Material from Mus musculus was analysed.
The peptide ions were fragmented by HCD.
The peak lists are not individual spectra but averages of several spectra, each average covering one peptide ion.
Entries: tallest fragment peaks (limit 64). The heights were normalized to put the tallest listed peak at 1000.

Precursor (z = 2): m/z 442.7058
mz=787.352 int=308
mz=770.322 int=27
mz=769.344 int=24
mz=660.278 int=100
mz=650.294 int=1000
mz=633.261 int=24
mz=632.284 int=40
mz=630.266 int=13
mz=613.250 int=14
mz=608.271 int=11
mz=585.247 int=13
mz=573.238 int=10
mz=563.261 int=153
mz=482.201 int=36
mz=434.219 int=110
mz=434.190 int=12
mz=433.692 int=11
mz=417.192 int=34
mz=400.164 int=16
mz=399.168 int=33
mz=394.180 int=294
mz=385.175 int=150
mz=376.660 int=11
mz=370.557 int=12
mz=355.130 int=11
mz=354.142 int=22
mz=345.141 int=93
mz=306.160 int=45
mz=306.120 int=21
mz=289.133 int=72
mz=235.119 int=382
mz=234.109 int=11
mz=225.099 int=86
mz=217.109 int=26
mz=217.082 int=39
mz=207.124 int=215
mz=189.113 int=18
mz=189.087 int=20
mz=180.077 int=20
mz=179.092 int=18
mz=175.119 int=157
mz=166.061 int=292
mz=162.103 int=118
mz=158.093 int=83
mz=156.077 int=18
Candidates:
1) PHSEQMR: near certain
Formula: C35H57N13O12S; Monoisotopic mass: 883.3970 Da; Cleavages seen: 6 of 6; Source protein: Apolipoprotein A-I (Apoa1, Q00623); Location: 188-194; Organism: Mus musculus
Matched peaks:
158.093 → y1-17
175.119 → y1
189.087 → int(SE-28)
207.124 → a2
217.082 → int(SE)
217.109 → b2-18
225.099 → int(HS)
235.119 → b2
289.133 → y2-17
306.160 → y2
345.141 → int(SEQ)
354.142 → int(HSE)
385.175 → y6-18^2
394.180 → y6^2
417.192 → y3-17
434.190 → precursor-17^2
434.219 → y3
482.201 → int(HSEQ)
563.261 → y4
632.284 → y5-18
633.261 → y5-17
650.294 → y5
769.344 → y6-18
770.322 → y6-17
787.352 → y6